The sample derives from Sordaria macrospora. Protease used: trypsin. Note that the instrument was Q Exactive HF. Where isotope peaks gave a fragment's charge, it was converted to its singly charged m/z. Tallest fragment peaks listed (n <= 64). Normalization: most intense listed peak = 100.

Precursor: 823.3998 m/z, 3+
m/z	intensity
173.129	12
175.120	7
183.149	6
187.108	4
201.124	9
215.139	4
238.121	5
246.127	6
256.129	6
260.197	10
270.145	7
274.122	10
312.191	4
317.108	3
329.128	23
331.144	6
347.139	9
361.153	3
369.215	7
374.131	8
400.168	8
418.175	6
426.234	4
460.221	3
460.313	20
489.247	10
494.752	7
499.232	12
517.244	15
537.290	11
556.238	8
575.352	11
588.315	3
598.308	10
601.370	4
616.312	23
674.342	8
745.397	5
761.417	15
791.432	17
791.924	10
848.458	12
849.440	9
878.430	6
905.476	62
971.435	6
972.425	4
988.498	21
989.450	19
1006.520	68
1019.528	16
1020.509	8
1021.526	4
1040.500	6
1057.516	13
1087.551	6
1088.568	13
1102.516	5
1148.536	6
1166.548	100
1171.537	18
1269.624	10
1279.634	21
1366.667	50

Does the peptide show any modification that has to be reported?
The answer is yes: carbamidomethylation on C3 and carbamidomethylation on C14.

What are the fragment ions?
260.197 is y2 +LK | 460.313 is y4 +SL | 761.417 is y6 +WD | 848.458 is y7 +S | 905.476 is y8 +G | 1006.520 is y9 +T | 1166.548 is y10 +C(+57.02) | 1279.634 is y11 +L | 1366.667 is y12 +S | 187.108 is b2 +VS | 347.139 is b3 +C(+57.02) | 460.221 is b4 +L | 517.244 is b5 +G | 616.312 is b6 +V | 1102.516 is b11 | 1148.536 is y10-H2O | 329.128 is b3-H2O | 499.232 is b5-H2O | 1171.537 is b12-H2O | 489.247 is a5 | 588.315 is a6 | 173.129 is internal-IS-CO | 201.124 is internal-IS | 246.127 is internal-C(+57.02)L-CO | 274.122 is internal-C(+57.02)L | 317.108 is internal-SND | 331.144 is internal-C(+57.02)LG | 361.153 is internal-SC(+57.02)L | 374.131 is internal-SNDG | 418.175 is internal-SC(+57.02)LG

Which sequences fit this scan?
VSC(+57.02)LGVSNDGISLC(+57.02)TGSWDSLLK (0.99)